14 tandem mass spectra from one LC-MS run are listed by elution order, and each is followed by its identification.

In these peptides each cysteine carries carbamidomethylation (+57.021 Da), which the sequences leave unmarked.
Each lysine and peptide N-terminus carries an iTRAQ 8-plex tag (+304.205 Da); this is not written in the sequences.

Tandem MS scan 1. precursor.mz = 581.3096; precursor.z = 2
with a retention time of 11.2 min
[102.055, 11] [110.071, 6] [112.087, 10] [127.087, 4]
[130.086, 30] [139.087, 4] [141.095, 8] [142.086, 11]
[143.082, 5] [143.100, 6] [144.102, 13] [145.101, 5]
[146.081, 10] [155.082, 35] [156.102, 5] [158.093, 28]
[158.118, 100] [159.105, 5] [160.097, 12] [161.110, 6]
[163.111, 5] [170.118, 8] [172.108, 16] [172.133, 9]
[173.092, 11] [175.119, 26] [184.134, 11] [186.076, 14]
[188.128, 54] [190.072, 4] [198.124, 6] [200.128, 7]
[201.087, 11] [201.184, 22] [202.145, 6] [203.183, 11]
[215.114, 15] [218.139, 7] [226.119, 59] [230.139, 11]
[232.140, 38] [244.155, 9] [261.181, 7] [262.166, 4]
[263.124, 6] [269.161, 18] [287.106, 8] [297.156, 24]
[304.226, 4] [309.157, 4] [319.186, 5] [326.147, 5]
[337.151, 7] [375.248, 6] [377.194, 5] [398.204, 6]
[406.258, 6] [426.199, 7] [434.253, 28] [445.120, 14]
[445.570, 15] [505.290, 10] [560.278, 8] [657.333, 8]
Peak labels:
* 175.119 = y1+
* 232.140 = y2+
* 560.278 = y6+
* 657.333 = y7+
* 434.253 = b1+
* 505.290 = b2+
* 158.093 = y1-NH3+
* 215.114 = y2-NH3+
* 406.258 = a1+
* 102.055 = imm(E)
* 112.087 = imm(R-NH3)
Rank 1: EAPGAAEGR (prob. 99%)
Molecular formula: C41[13C]7H80N15[15N]O17

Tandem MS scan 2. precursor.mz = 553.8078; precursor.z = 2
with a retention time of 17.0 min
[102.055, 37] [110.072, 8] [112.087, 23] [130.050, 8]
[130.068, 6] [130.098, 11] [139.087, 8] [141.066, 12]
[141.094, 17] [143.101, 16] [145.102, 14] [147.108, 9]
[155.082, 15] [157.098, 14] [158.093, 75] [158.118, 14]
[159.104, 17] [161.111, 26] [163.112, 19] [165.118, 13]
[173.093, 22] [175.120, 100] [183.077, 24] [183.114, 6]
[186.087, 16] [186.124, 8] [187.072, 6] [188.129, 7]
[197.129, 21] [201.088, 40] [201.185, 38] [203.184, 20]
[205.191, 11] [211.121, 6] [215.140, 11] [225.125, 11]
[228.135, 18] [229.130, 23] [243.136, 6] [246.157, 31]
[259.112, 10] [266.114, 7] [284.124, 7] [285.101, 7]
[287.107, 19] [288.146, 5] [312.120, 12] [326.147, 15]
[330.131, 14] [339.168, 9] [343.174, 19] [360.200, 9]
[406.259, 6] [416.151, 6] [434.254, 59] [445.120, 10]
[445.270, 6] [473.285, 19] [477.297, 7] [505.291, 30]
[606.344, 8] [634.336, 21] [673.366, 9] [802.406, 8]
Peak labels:
* 175.120 = y1+
* 246.157 = y2+
* 360.200 = y3+
* 473.285 = y4+
* 673.366 = y6+
* 434.254 = b1+
* 505.291 = b2+
* 634.336 = b3+
* 158.093 = y1-NH3+
* 229.130 = y2-NH3+
* 343.174 = y3-NH3+
* 406.259 = a1+
* 477.297 = a2+
* 606.344 = a3+
* 102.055 = imm(E)
* 112.087 = imm(R-NH3)
Rank 1: EAELNAR (prob. 99%)
Molecular formula: C39[13C]7H79N14[15N]O16

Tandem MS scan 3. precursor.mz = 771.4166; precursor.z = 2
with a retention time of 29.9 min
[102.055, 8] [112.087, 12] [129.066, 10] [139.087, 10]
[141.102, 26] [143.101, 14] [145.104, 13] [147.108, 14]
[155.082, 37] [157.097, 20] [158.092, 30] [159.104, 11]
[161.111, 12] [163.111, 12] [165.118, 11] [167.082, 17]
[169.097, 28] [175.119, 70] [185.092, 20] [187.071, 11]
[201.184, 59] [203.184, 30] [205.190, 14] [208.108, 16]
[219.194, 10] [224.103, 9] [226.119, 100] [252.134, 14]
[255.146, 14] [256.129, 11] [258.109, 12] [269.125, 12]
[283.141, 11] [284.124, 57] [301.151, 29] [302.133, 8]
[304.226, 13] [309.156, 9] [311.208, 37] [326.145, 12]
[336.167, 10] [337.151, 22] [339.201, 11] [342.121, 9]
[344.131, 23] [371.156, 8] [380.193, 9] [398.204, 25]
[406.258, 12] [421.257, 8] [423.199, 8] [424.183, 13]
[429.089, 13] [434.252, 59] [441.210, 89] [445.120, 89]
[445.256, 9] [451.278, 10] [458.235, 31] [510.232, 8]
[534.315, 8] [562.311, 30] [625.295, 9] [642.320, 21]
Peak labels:
* 175.119 = y1+
* 458.235 = y4+
* 642.320 = y6+
* 434.252 = b1+
* 562.311 = b2+
* 158.092 = y1-NH3+
* 441.210 = y4-NH3+
* 625.295 = y6-NH3+
* 398.204 = y8-NH3++
* 406.258 = a1+
* 534.315 = a2+
* 226.119 = PAG internal
* 284.124 = PGE internal
* 339.201 = PAGL internal
* 371.156 = SPGE internal
* 102.055 = imm(E)
* 112.087 = imm(R-NH3)
Rank 1: EQPAGLPSPGER (prob. 90%)
Molecular formula: C59[13C]7H108N19[15N]O22

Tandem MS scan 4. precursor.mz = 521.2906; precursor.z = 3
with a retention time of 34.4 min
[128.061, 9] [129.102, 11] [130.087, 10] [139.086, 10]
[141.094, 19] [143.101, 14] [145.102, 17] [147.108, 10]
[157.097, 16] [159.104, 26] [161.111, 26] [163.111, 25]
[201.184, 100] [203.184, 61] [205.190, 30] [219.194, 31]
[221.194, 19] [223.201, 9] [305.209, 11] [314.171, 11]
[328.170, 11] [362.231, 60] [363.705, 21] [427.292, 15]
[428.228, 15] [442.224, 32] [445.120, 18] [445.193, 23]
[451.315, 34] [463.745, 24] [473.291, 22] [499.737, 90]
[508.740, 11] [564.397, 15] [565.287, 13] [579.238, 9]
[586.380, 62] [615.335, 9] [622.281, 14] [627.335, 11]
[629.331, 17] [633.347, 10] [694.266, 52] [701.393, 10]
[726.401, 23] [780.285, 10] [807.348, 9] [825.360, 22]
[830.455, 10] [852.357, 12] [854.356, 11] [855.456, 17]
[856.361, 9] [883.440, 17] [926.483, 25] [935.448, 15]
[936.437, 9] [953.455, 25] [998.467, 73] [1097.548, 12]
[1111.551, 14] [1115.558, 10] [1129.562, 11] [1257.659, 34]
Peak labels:
* 451.315 = y1+
* 564.397 = y2+
* 565.287 = b2+
* 998.467 = b6+
* 1111.551 = b7+
* 305.209 = cleaved tag
Rank 1: EMM(ox)SQALK (prob. 85%)
Molecular formula: C52[13C]14H116N16[15N]2O20S2

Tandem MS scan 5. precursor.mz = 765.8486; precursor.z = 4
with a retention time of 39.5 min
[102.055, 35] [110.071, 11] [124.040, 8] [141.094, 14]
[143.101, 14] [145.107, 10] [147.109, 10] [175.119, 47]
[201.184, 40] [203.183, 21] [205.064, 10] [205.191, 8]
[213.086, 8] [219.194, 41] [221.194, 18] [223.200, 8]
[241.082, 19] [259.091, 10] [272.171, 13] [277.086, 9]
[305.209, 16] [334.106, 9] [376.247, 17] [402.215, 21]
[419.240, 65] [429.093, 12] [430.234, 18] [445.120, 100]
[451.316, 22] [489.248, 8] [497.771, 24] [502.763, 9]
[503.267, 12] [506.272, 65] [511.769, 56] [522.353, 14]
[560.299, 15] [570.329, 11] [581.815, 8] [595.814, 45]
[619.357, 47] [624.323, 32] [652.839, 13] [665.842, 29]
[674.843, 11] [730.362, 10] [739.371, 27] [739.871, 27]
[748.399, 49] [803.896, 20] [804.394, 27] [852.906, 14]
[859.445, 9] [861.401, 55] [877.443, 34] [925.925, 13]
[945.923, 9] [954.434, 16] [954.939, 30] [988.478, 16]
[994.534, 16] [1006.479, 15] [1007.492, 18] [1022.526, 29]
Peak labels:
* 175.119 = y1+
* 419.240 = y3+
* 506.272 = y4+
* 619.357 = y5+
* 748.399 = y6+
* 877.443 = y7+
* 1006.479 = y8+
* 430.234 = b5++
* 1022.526 = b6+
* 511.769 = b6++
* 560.299 = b7++
* 595.814 = b8++
* 624.323 = b9++
* 674.843 = b10++
* 739.371 = b11++
* 803.896 = b12++
* 861.401 = b13++
* 925.925 = b14++
* 954.434 = b15++
* 402.215 = y3-NH3+
* 489.248 = y4-NH3+
* 988.478 = y8-H2O+
* 502.763 = b6-H2O++
* 665.842 = b10-H2O++
* 945.923 = b15-NH3++
* 994.534 = a6+
* 205.064 = GM(ox) internal
* 241.082 = EE-H2O internal
* 259.091 = EE internal
* 277.086 = M(ox)E internal
* 334.106 = EGM(ox) internal
* 102.055 = imm(E)
* 110.071 = imm(H)
* 305.209 = cleaved tag
* 739.871 = b11++ iso1
* 804.394 = b12++ iso1
* 954.939 = b15++ iso1
* 1007.492 = y8+ iso1
Rank 1: SRHSSYPAGTEEDEGM(ox)EEELSPFR (prob. 99%)
Molecular formula: C121[13C]7H194N35[15N]O49S

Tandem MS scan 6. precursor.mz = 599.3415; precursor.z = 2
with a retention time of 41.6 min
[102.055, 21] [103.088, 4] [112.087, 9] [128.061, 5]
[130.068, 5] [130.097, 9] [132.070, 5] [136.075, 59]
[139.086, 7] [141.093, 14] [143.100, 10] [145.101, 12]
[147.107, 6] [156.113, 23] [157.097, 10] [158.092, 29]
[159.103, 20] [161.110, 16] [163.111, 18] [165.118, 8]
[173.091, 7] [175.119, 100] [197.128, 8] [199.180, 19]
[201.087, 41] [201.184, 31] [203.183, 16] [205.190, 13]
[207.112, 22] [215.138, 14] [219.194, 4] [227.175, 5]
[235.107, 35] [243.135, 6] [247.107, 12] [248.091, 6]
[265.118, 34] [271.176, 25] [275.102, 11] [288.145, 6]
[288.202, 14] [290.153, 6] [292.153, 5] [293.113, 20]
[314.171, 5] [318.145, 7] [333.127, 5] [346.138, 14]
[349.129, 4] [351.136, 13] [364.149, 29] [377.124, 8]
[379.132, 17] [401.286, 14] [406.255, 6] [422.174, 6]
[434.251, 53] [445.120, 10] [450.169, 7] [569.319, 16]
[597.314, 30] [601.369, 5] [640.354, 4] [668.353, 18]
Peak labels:
* 175.119 = y1+
* 288.202 = y2+
* 401.286 = y3+
* 601.369 = y5+
* 434.251 = b1+
* 597.314 = b2+
* 668.353 = b3+
* 158.092 = y1-NH3+
* 271.176 = y2-NH3+
* 406.255 = a1+
* 569.319 = a2+
* 640.354 = a3+
* 314.171 = AEI internal
* 346.138 = YAE-H2O internal
* 364.149 = YAE internal
* 102.055 = imm(E)
* 112.087 = imm(R-NH3)
* 136.075 = imm(Y)
Rank 1: EYAEIIR (prob. 99%)
Molecular formula: C47[13C]7H88N13[15N]O16

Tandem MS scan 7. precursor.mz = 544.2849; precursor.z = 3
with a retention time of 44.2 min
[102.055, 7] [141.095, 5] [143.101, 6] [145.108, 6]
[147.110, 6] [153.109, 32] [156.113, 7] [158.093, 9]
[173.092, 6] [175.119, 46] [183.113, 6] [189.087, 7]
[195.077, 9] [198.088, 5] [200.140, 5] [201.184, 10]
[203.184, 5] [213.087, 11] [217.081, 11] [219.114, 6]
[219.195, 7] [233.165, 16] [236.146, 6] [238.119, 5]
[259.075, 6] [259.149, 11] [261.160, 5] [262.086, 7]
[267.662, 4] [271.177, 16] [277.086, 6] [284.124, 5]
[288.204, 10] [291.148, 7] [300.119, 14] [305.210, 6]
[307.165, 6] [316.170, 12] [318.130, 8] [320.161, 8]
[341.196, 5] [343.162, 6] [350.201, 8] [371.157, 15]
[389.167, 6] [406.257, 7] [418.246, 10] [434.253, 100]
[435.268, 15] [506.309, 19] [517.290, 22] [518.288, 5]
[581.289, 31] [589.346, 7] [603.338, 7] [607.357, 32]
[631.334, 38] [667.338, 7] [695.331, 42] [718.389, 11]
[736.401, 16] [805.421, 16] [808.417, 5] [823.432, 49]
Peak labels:
* 175.119 = y1+
* 288.204 = y2+
* 435.268 = y3+
* 506.309 = y4+
* 607.357 = y5+
* 736.401 = y6+
* 823.432 = y7+
* 434.253 = b1+
* 581.289 = b2+
* 695.331 = b3+
* 808.417 = b4+
* 158.093 = y1-NH3+
* 271.177 = y2-NH3+
* 418.246 = y3-NH3+
* 589.346 = y5-H2O+
* 718.389 = y6-H2O+
* 805.421 = y7-H2O+
* 517.290 = b2-CH4SO+
* 631.334 = b3-CH4SO+
* 406.257 = a1+
* 667.338 = a3+
* 173.092 = TA internal
* 189.087 = SE-CO internal
* 217.081 = SE internal
* 219.114 = AF internal
* 233.165 = FI-CO internal
* 261.160 = FI internal
* 262.086 = M(ox)N internal
* 300.119 = SET-H2O internal
* 318.130 = SET internal
* 320.161 = TAF internal
* 389.167 = SETA internal
* 102.055 = imm(E)
* 305.210 = cleaved tag
* 518.288 = b2-CH4SO+ iso1
Rank 1: EM(ox)NLSETAFIR (prob. 99%)
Molecular formula: C63[13C]7H115N18[15N]O23S

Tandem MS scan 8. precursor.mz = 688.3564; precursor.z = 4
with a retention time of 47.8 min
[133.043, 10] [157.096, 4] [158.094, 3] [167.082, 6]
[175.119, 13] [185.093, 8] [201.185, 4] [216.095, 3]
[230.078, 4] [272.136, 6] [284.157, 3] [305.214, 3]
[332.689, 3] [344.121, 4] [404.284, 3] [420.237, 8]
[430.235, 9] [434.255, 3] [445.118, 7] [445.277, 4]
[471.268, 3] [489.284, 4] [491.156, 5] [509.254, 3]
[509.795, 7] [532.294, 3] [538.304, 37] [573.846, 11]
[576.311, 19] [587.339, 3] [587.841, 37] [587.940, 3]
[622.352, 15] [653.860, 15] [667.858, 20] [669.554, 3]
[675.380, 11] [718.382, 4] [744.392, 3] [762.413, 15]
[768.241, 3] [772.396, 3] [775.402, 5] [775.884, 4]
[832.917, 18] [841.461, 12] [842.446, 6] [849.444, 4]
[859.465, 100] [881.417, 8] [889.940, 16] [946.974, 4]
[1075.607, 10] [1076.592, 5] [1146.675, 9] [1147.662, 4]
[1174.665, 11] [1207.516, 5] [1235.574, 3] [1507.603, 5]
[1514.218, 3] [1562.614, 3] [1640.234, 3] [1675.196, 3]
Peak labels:
* 175.119 = y1+
* 489.284 = y4+
* 576.311 = y5+
* 675.380 = y6+
* 762.413 = y7+
* 859.465 = y8+
* 430.235 = y8++
* 420.237 = b1+
* 445.277 = b5++
* 509.795 = b6++
* 1075.607 = b7+
* 538.304 = b7++
* 1174.665 = b8+
* 587.841 = b8++
* 667.858 = b9++
* 718.382 = b10++
* 775.402 = b11++
* 832.917 = b12++
* 889.940 = b13++
* 158.094 = y1-NH3+
* 272.136 = y2-NH3+
* 471.268 = y4-H2O+
* 841.461 = y8-H2O+
* 842.446 = y8-NH3+
* 881.417 = b13-NH3++
* 1146.675 = a8+
* 157.096 = GV internal
* 167.082 = PS-H2O internal
* 185.093 = PS internal
* 216.095 = TN internal
* 230.078 = ND internal
* 284.157 = PSV internal
* 344.121 = NDN internal
* 491.156 = CTND internal
* 133.043 = imm(C(cam))
* 305.214 = cleaved tag
* 1076.592 = b7+ iso1
* 1147.662 = a8+ iso1
Rank 1: DRLLSEGVCTNDNIPSVSSINR (prob. 99%)
Molecular formula: C106[13C]7H192N35[15N]O41S

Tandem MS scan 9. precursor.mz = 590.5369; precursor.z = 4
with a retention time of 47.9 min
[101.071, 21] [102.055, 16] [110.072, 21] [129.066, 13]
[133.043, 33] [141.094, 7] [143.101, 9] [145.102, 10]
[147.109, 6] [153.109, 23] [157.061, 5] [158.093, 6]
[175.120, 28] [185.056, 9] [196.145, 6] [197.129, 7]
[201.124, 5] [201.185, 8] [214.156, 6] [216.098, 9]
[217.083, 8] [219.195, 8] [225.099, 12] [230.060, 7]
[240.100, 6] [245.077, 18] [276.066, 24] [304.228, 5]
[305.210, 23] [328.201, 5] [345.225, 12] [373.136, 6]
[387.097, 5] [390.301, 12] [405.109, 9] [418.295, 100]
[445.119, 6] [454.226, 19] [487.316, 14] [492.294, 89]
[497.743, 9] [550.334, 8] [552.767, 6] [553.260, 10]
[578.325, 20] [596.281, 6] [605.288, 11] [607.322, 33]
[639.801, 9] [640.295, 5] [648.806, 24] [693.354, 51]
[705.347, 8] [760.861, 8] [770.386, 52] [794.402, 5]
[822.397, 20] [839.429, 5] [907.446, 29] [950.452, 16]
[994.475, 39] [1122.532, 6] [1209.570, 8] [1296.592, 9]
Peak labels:
* 175.120 = y1+
* 345.225 = y3+
* 492.294 = y4+
* 607.322 = y5+
* 770.386 = y6+
* 907.446 = y7+
* 454.226 = y7++
* 994.475 = y8+
* 497.743 = y8++
* 1122.532 = y9+
* 1209.570 = y10+
* 605.288 = y10++
* 1296.592 = y11+
* 648.806 = y11++
* 705.347 = y12++
* 418.295 = b1+
* 578.325 = b2+
* 693.354 = b3+
* 822.397 = b4+
* 950.452 = b5+
* 158.093 = y1-NH3+
* 328.201 = y3-NH3+
* 552.767 = y9-H2O++
* 553.260 = y9-NH3++
* 596.281 = y10-H2O++
* 639.801 = y11-H2O++
* 640.295 = y11-NH3++
* 760.861 = y13-NH3++
* 390.301 = a1+
* 550.334 = a2+
* 794.402 = a4+
* 201.124 = LS internal
* 216.098 = SQ internal
* 217.083 = DE-CO internal
* 225.099 = SH internal
* 245.077 = DE internal
* 276.066 = CD internal
* 373.136 = DEQ internal
* 387.097 = CDE-H2O internal
* 405.109 = CDE internal
* 101.071 = imm(Q)
* 102.055 = imm(E)
* 110.072 = imm(H)
* 133.043 = imm(C(cam))
* 305.210 = cleaved tag
Rank 1: LCDEQLSSQSHYDFGLR (prob. 99%)
Molecular formula: C94[13C]7H155N28[15N]O34S

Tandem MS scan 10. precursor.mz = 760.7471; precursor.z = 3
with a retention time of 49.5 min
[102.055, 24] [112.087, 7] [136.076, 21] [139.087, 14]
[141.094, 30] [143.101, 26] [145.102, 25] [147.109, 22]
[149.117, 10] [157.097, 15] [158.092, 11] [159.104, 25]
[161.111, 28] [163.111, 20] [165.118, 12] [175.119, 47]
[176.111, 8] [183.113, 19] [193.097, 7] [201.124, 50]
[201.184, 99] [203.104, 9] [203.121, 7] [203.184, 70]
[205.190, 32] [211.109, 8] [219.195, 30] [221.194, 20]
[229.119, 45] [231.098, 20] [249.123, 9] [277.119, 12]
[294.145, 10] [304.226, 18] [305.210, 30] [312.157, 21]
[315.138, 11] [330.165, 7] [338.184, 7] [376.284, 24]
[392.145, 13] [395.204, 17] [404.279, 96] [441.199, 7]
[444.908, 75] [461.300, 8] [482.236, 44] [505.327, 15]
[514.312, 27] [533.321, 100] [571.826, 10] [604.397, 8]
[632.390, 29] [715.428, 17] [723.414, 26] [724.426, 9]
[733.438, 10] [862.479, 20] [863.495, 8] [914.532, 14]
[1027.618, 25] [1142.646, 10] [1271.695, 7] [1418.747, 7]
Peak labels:
* 175.119 = y1+
* 338.184 = y2+
* 395.204 = y3+
* 482.236 = y4+
* 914.532 = y5+
* 1027.618 = y6+
* 514.312 = y6++
* 1142.646 = y7+
* 571.826 = y7++
* 1271.695 = y8+
* 1418.747 = y9+
* 404.279 = b1+
* 533.321 = b2+
* 632.390 = b3+
* 733.438 = b4+
* 862.479 = b5+
* 158.092 = y1-NH3+
* 715.428 = b4-H2O+
* 376.284 = a1+
* 505.327 = a2+
* 604.397 = a3+
* 312.157 = EVT-H2O internal
* 330.165 = EVT internal
* 392.145 = FED internal
* 102.055 = imm(E)
* 112.087 = imm(R-NH3)
* 136.076 = imm(Y)
* 305.210 = cleaved tag
* 863.495 = b5+ iso1
Rank 1: VEVTEFEDIKSGYR (prob. 99%)
Molecular formula: C88[13C]14H162N24[15N]2O32

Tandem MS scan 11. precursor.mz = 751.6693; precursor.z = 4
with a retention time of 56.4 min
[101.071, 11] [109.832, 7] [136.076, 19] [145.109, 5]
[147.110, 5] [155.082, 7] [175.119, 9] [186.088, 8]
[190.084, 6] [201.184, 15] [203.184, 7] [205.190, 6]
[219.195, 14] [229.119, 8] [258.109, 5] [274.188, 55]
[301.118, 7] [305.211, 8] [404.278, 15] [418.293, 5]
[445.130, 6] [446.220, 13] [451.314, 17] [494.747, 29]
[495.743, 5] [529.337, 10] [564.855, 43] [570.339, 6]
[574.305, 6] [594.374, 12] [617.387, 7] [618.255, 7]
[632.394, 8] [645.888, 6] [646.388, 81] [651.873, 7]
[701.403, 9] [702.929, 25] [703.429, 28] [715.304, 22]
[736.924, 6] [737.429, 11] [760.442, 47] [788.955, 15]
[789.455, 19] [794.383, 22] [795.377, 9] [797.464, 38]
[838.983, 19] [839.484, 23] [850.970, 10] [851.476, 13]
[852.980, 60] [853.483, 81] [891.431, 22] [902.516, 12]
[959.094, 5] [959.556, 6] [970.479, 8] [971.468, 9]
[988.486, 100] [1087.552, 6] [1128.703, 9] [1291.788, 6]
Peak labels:
* 175.119 = y1+
* 274.188 = y2+
* 794.383 = y7+
* 891.431 = y8+
* 446.220 = y8++
* 988.486 = y9+
* 494.747 = y9++
* 1087.552 = y10+
* 404.278 = b1+
* 529.337 = b7++
* 1128.703 = b8+
* 564.855 = b8++
* 646.388 = b9++
* 702.929 = b10++
* 760.442 = b11++
* 788.955 = b12++
* 852.980 = b13++
* 902.516 = b14++
* 970.479 = y9-H2O+
* 155.082 = PG internal
* 186.088 = GQ internal
* 229.119 = EV internal
* 301.118 = DGQ internal
* 618.255 = PGYGQD internal
* 101.071 = imm(Q)
* 136.076 = imm(Y)
* 305.211 = cleaved tag
* 703.429 = b10++ iso1
* 789.455 = b12++ iso1
* 795.377 = y7+ iso1
* 853.483 = b13++ iso1
* 971.468 = y9-H2O+ iso1
Rank 1: VVLRGEVAYIDGQVLVPPGYGQDVR (prob. 99%)
Molecular formula: C129[13C]7H219N36[15N]O39

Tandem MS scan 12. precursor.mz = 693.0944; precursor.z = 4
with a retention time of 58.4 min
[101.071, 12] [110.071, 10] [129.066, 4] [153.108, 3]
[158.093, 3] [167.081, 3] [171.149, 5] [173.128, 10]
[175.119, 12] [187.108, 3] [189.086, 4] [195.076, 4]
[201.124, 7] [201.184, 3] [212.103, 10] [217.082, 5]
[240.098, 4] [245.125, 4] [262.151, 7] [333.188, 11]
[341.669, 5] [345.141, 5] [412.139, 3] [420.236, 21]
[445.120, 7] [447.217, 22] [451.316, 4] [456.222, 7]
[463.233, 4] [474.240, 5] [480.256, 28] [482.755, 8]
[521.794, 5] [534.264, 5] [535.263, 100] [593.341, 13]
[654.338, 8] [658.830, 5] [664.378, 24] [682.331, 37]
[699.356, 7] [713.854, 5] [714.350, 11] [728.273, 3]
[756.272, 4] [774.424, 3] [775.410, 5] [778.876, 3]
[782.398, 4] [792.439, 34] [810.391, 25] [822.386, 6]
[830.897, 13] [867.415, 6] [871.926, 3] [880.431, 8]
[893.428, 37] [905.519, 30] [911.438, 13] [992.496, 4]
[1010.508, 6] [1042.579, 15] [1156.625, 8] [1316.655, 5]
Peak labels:
* 175.119 = y1+
* 262.151 = y2+
* 333.188 = y3+
* 480.256 = y4+
* 593.341 = y5+
* 664.378 = y6+
* 792.439 = y7+
* 905.519 = y8+
* 1042.579 = y9+
* 521.794 = y9++
* 1156.625 = y10+
* 1316.655 = y11+
* 658.830 = y11++
* 830.897 = y14++
* 880.431 = y15++
* 420.236 = b1+
* 535.263 = b2+
* 682.331 = b3+
* 810.391 = b4+
* 911.438 = b5+
* 1010.508 = b6+
* 158.093 = y1-NH3+
* 245.125 = y2-NH3+
* 463.233 = y4-NH3+
* 774.424 = y7-H2O+
* 775.410 = y7-NH3+
* 713.854 = y12-H2O++
* 714.350 = y12-NH3++
* 822.386 = y14-NH3++
* 871.926 = y15-NH3++
* 893.428 = b5-H2O+
* 992.496 = b6-H2O+
* 654.338 = a3+
* 782.398 = a4+
* 173.128 = TV-CO internal
* 187.108 = VS internal
* 189.086 = SE-CO internal
* 201.124 = TV internal
* 217.082 = SE internal
* 345.141 = SEQ internal
* 412.139 = CNH internal
* 101.071 = imm(Q)
* 110.071 = imm(H)
Rank 1: DDFQTVVSEQCNHLQAIFASR (prob. 99%)
Molecular formula: C112[13C]7H185N34[15N]O39S

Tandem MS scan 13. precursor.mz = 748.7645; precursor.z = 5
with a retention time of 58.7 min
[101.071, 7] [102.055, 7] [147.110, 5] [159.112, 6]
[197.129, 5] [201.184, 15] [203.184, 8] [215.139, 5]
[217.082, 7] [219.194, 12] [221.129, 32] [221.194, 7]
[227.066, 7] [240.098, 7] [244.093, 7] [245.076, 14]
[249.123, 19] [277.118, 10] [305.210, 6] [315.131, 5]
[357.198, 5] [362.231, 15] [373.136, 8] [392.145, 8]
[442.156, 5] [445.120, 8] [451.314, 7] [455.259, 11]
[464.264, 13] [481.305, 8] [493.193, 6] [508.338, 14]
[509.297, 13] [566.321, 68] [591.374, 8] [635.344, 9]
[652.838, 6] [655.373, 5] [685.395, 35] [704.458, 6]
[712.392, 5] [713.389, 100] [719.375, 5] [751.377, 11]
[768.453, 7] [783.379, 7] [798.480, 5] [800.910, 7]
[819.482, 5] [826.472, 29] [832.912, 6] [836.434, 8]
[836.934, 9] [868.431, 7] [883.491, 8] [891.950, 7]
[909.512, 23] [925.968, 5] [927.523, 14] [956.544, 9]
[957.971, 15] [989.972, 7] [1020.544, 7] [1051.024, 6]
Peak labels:
* 451.314 = y1+
* 508.338 = y2+
* 655.373 = y3+
* 768.453 = y4+
* 883.491 = y5+
* 1020.544 = y6+
* 652.838 = y8++
* 783.379 = y10++
* 832.912 = y11++
* 868.431 = y12++
* 989.972 = y14++
* 362.231 = b1+
* 509.297 = b2+
* 566.321 = b3+
* 713.389 = b4+
* 826.472 = b5+
* 927.523 = b6+
* 591.374 = y3-CH4SO+
* 704.458 = y4-CH4SO+
* 819.482 = y5-CH4SO+
* 956.544 = y6-CH4SO+
* 751.377 = y10-CH4SO++
* 800.910 = y11-CH4SO++
* 836.434 = y12-CH4SO++
* 957.971 = y14-CH4SO++
* 909.512 = b6-H2O+
* 481.305 = a2+
* 685.395 = a4+
* 798.480 = a5+
* 197.129 = IT-H2O internal
* 215.139 = IT internal
* 217.082 = ED-CO internal
* 221.129 = TF-CO internal
* 227.066 = ED-H2O internal
* 244.093 = DQ internal
* 245.076 = ED internal
* 249.123 = TF internal
* 277.118 = FE internal
* 315.131 = DQA internal
* 373.136 = DEQ internal
* 392.145 = FED internal
* 493.193 = TFED internal
* 101.071 = imm(Q)
* 102.055 = imm(E)
* 305.210 = cleaved tag
* 836.934 = y12-CH4SO++ iso1
Rank 1: GFGFITFEDEQSVDQAVNM(ox)HFHDIM(ox)GK (prob. 99%)
Molecular formula: C152[13C]14H247N41[15N]2O51S2

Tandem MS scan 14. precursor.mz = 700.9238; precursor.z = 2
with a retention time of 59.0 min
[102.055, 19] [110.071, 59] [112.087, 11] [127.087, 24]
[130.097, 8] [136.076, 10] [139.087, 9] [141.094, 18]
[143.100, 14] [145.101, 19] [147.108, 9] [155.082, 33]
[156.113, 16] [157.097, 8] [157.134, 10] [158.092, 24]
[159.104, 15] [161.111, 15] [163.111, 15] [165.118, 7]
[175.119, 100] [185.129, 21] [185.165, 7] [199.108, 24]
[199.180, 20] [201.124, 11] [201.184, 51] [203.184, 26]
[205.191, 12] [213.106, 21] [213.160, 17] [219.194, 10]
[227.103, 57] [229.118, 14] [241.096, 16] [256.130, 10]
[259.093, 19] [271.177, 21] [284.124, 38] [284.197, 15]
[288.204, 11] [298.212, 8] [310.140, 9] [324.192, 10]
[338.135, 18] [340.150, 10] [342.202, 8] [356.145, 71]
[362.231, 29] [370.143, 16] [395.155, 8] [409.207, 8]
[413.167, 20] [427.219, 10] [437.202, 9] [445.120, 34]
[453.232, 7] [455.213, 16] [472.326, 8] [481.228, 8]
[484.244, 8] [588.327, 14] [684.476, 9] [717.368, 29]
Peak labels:
* 175.119 = y1+
* 288.204 = y2+
* 472.326 = y4+
* 684.476 = y6+
* 362.231 = b1+
* 588.327 = b3+
* 717.368 = b4+
* 158.092 = y1-NH3+
* 271.177 = y2-NH3+
* 102.055 = imm(E)
* 112.087 = imm(R-NH3)
Rank 1: GPEEVLALIR (prob. 99%)
Molecular formula: C56[13C]7H109N16[15N]O18

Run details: Sample from Rattus rattus. The sample: material: INS-1E insulinoma cells; strain: INS-1E. The protein sample was treated with trypsin for digestion. Fragmentation by HCD; spectra measured on LTQ Orbitrap Velos.